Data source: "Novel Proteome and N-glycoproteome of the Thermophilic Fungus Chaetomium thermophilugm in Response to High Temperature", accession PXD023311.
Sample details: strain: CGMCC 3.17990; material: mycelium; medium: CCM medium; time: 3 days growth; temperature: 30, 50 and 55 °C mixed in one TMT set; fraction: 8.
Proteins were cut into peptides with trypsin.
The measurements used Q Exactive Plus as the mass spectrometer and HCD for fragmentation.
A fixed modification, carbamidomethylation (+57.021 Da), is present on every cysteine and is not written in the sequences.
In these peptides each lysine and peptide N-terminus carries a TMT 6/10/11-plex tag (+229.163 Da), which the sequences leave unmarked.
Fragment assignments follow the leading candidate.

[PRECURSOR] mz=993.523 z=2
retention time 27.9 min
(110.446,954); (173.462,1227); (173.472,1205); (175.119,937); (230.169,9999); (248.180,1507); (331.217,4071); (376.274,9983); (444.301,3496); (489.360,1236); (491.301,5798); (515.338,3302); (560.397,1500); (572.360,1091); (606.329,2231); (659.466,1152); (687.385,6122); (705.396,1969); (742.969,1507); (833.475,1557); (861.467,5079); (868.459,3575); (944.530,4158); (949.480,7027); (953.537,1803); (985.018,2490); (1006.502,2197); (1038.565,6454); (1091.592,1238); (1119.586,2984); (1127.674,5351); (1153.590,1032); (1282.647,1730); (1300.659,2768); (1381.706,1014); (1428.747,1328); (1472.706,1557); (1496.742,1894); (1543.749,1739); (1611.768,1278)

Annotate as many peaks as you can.
- 230.169: intact tag
- 331.217: b1+
- 376.274: y1+
- 444.301: b2+
- 491.301: y2+
- 515.338: b3+
- 572.360: b4+
- 606.329: y3+
- 687.385: b5+
- 705.396: y4+
- 868.459: y5+
- 985.018: p-NH3++
- 1038.565: y7+
- 1282.647: y9-NH3+

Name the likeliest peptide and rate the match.
TIAGDFNGIYVDDK - 90%

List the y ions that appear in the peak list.
y1, y2, y3, y4, y5 and y7.